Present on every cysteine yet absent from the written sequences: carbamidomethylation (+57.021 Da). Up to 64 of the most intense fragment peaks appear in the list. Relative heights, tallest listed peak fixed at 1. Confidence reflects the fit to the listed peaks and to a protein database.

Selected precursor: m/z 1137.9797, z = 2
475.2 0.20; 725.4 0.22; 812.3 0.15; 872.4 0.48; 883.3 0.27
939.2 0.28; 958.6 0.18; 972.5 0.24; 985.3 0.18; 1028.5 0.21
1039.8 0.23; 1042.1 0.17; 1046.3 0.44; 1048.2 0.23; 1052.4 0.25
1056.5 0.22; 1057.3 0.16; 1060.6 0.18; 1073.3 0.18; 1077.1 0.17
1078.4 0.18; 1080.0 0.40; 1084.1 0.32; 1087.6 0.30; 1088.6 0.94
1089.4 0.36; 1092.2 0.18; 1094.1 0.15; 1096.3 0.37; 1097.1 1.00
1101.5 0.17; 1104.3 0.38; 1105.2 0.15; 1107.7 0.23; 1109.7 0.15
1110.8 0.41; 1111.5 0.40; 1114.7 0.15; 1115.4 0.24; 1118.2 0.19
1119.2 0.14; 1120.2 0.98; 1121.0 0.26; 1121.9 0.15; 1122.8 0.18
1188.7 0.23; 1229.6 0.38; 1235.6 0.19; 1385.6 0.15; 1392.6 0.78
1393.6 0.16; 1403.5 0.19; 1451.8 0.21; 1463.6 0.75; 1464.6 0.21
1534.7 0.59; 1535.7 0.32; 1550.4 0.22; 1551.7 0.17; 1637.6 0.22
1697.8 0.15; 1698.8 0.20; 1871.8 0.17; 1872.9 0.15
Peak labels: y4+ 475.2, y6+ +SY 725.4, y7+ +F 872.4, y10+ +DEL 1229.6, y11+ +Y 1392.6, y12+ +A 1463.6, y13+ +A 1534.7, y14+ +Y 1697.8, b7+ 812.3, b8+ +A 883.3, b9+ +Y 1046.3, b12+ +DEL 1403.5, b14+ +FS 1637.6, b16+ +YA 1871.8, b9-H2O+ 1028.5, b12-H2O+ 1385.6, y11+ iso1 1393.6, y12+ iso1 1464.6, y13+ iso1 1535.7, b16+ iso1 1872.9
Likeliest peptide: FDDEAYAAYDELFSYACPK
How sure: firm
Alternatives: -
Modified residues: only the fixed ones
Elemental formula: C104H139N21O35S
Monoisotopic mass: 2273.9463 Da
Error: -0.6 ppm

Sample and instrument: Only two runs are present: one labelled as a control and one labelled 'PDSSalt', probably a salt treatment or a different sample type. The proteins were cleaved with trypsin. The data were collected using CID fragmentation. Fragments were measured at unit resolution, so match them within 0.5 m/z.